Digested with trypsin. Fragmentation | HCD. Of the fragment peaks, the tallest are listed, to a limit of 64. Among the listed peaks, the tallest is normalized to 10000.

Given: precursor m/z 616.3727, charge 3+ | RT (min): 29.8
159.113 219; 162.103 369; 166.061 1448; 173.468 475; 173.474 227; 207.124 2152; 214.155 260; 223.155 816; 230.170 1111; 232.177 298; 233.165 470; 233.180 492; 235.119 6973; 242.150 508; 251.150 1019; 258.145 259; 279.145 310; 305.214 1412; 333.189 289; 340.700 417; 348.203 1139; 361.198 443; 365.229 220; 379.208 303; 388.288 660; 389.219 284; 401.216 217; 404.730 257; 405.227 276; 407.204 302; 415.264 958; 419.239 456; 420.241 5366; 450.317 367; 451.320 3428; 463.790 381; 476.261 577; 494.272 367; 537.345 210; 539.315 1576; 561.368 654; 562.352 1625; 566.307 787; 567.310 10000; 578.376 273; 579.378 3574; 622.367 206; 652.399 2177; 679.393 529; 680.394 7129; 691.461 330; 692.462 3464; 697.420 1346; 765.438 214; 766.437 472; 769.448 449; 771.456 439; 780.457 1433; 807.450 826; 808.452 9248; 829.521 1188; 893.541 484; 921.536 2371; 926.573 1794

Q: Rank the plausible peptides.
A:
#1 [+304.2054]-DFIQIPHLQK[+304.2054], very strong, 99%

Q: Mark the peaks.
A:
* 567.310 = b_2
* 808.452 = b_4
* 680.394 = b_3
* 235.119 = int. PH
* 420.241 = b_1
* 579.378 = y_2
* 692.462 = y_3
* 451.320 = y_1
* 921.536 = b_5
* 652.399 = a_3
* 207.124 = int. PH-28
* 926.573 = y_5
* 562.352 = y_2-17
* 539.315 = a_2
* 780.457 = a_4
* 305.214 = whole tag
* 829.521 = y_4
* 348.203 = int. IPH
* 251.150 = int. HL
* 415.264 = y_4^2
* 223.155 = int. HL-28
* 561.368 = y_2-18
* 476.261 = int. QIPH
* 242.150 = int. IQ
* 893.541 = a_5
* 463.790 = y_5^2
* 379.208 = int. HLQ
* 389.219 = int. FIQ
* 214.155 = int. IQ-28

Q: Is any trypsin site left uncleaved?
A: No missed sites.

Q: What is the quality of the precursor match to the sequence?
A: theoretical_mz=616.3715; error=+2.0 ppm.